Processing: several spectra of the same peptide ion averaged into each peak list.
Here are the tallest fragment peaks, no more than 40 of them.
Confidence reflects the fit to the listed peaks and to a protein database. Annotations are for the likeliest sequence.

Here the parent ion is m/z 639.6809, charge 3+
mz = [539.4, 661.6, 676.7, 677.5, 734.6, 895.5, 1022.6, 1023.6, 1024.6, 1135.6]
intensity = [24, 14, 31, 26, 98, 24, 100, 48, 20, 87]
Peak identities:
895.5: y5
661.6: y9^2
1022.6: b6
1135.6: b7
1023.6: b6 isotope
Top hit: (itraq8)-MC(cam)LAELLDESK(itraq8)
Confidence: high
Modifications: an iTRAQ 8-plex tag on the N-terminus, carbamidomethylation on C2 and an iTRAQ 8-plex tag on K11
Chemical formula: C68[13C]14H141N19[15N]2O26S2
Theoretical neutral mass: 1916.0208 Da

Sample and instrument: Organism: Arabidopsis thaliana. Ion dissociation was performed by CID. Fragment masses are of low resolution, good to about 0.5 m/z.